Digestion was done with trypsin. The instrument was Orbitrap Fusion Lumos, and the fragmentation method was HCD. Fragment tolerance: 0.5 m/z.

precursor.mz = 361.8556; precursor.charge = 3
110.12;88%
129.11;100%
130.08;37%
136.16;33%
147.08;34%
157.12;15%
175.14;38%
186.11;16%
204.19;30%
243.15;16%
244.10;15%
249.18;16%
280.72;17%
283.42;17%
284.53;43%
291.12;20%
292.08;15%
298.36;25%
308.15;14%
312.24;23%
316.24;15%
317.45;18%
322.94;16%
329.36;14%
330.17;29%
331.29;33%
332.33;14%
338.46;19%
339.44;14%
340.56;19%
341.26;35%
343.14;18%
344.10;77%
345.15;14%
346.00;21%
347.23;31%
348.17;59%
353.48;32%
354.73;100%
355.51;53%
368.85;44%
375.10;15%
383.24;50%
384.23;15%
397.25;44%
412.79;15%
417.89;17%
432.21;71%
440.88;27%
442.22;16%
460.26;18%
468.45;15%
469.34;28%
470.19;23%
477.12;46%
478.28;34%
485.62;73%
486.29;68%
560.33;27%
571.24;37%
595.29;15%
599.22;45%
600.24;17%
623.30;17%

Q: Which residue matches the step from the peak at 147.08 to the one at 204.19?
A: A residue mass of 57.02, that of glycine (G), matches the observed gap of 57.11.

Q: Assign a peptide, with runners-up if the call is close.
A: IAREEHGSGK, 99%

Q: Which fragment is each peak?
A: Imm-H 110.12 | y1-H2O 129.11 | y1 147.08 | a2 157.12 | y2-H2O 186.11 | y2 204.19 | y5^2+ 243.15 | y3 291.12 | y4-H2O 330.17 | b3 341.26 | y4 348.17 | b6^2+ 368.85 | b7^2+ 397.25 | b8^2+ 440.88 | b9^2+ 469.34 | y9^2+ 485.62 | b5 599.22 | b5 iso1 600.24

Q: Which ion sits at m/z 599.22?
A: m/z 599.22 is assigned as b5, that is, the first 5 residues (IAREE), charge 1+.

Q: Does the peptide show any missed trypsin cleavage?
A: 1, after R3.

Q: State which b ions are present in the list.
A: b3, b5, b6, b7, b8 and b9.

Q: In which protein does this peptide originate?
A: Elongator complex protein 3 (Elp3, Q9CZX0), residues 508 to 517.